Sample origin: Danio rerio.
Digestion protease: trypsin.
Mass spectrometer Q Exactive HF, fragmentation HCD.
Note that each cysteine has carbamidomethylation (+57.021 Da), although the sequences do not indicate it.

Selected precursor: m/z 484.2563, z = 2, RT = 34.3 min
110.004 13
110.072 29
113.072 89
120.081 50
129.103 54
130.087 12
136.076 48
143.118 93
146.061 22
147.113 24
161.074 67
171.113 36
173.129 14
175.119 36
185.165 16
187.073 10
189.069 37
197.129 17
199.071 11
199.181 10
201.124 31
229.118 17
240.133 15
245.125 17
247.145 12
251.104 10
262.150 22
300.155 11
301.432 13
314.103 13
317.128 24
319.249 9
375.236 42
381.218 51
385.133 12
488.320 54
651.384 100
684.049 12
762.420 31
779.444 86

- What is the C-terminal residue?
  Arginine, i.e. R.

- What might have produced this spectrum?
  GMQYLISR
Est. probability: 99%

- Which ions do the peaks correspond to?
  Y immonium 136.076 | a2 161.074 | internal IS-CO 173.129 | y1 175.119 | b2 189.069 | internal IS 201.124 | y2-NH3 245.125 | y2 262.150 | b3 317.128 | y3 375.236 | y6-H2O(2+) 381.218 | y4 488.320 | y5 651.384 | y6-NH3 762.420 | y6 779.444

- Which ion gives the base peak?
  Peak m/z 651.384 -> y5: the last 5 residues (YLISR), charge 1+.

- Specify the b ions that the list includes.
  b2 and b3.

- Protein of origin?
  Complement C5 (c5, E7FCV2), residues 1187 to 1194.